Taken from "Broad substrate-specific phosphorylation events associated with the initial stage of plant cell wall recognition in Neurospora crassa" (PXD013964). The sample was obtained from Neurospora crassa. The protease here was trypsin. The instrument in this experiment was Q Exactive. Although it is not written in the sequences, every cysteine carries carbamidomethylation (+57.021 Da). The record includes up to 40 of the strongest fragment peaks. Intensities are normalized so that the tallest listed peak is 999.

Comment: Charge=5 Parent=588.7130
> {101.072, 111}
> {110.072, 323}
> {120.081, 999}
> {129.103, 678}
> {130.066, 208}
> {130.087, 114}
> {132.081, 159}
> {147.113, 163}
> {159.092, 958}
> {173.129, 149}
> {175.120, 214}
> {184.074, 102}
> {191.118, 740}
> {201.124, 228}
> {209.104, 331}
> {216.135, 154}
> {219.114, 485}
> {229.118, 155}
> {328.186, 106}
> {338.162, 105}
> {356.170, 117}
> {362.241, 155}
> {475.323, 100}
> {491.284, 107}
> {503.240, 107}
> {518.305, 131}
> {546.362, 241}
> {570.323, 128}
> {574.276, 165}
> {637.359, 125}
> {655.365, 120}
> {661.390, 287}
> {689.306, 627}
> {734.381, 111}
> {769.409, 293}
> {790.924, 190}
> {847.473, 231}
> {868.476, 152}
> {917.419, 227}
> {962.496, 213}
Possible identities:
- AFVGGDQGWLSLKLEEVELVNHNTKR (highly likely)
Modifications: none
Formula: C131H207N37O40
Calculated monoisotopic mass: 2938.5301 Da
Matched intensity: 56%
From protein: NADH-cytochrome b5 reductase 2 (mcr-1, Q7SFY2)
Protein positions: 86-111
Species: Neurospora crassa
Precursor neutral mass: 2938.529 Da
Stretches of unproven order: A1-F2, V3-L12, E15-E18, N23-K25
Explained peaks: 175.120 is y1+, 518.305 is y4+, 655.365 is y5+, 328.186 is y5++, 769.409 is y6+, 868.476 is y7+, 491.284 is y8++, 734.381 is y12++, 790.924 is y13++, 570.323 is y14+++, 219.114 is b2+, 637.359 is y5-H2O+, 191.118 is a2+, 173.129 is internal LS-CO, 201.124 is internal LS, 229.118 is internal EV, 101.072 is Imm-Q, 110.072 is Imm-H, 120.081 is Imm-F, 159.092 is Imm-W